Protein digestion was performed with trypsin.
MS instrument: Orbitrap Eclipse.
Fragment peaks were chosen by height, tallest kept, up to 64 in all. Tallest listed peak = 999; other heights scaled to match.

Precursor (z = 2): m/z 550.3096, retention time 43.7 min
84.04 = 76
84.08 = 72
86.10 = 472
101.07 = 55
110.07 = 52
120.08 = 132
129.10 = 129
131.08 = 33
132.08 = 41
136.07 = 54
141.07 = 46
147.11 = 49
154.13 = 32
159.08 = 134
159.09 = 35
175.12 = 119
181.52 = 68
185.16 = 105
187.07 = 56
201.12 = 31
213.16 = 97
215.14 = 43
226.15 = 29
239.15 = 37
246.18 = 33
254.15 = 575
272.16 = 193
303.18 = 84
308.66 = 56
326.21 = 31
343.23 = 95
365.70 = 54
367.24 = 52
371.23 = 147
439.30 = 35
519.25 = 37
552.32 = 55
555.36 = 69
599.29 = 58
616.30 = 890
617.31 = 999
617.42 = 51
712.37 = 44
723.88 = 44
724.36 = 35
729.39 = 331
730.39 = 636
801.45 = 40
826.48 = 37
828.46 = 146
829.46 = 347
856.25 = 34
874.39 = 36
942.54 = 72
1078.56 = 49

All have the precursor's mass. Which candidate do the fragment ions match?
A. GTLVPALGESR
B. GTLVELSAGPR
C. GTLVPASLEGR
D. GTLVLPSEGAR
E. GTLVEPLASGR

GTLVLPSEGAR, choice D. Matched fragment ions of the b and y series: 6 for A, 6 for B, 6 for C, 10 for D and 6 for E.

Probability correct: 99%
Annotation:
| m/z | ion |
|---|---|
| 84.04 | imm. E-H2O |
| 86.10 | imm. L/I |
| 131.08 | a2 |
| 141.07 | b2-H2O |
| 159.08 | b2 |
| 175.12 | y1 |
| 185.16 | int(LV-CO) |
| 187.07 | int(EG) |
| 213.16 | int(LV) |
| 215.14 | int(TL) |
| 254.15 | b3-H2O |
| 272.16 | b3 |
| 303.18 | y3 |
| 308.66 | y6++ |
| 343.23 | a4 |
| 371.23 | b4 |
| 519.25 | y5 |
| 616.30 | y6 |
| 729.39 | y7 |
| 828.46 | y8 |